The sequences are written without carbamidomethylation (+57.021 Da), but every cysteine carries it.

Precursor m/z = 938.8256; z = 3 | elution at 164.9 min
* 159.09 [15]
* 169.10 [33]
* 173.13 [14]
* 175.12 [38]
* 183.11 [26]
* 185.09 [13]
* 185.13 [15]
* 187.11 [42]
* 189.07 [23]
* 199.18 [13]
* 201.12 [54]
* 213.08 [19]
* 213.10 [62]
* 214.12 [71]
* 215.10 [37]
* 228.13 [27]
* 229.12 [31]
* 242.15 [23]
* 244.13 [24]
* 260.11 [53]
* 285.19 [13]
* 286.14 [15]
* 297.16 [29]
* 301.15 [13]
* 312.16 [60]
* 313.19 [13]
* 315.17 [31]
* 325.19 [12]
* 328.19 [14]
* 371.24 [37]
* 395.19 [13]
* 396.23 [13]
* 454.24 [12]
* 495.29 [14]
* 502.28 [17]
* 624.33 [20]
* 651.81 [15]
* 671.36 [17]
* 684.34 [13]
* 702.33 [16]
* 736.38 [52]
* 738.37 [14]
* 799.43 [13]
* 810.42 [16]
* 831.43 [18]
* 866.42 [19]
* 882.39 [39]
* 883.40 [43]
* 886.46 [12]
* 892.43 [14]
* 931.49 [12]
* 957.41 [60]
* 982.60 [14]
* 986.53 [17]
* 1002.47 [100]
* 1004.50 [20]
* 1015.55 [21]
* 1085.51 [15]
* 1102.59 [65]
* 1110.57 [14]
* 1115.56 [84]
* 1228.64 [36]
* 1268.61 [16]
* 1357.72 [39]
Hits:
1. MGAVGDAVSKIDDLVGALSALSELHAFK [0.90]
Theoretical neutral mass: 2813.4633 Da; Explained intensity: 17%; Bonds covered: 9 of 27; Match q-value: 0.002; Precursor neutral mass: 2813.455 Da; Residues the ladder does not order: M1-G2, G5-V15, G16-L18, A20-L21, S22-L24, A26-K28
Matched peaks:
y10 1102.59
b3 260.11
b15++ 736.38
y24++ 1228.64
y3++ 183.11
b2 189.07
y9 1015.55
y7 831.43
y4 502.28

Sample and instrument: Proteins were proteolysed with trypsin. Mass spectrometer used: Q Exactive.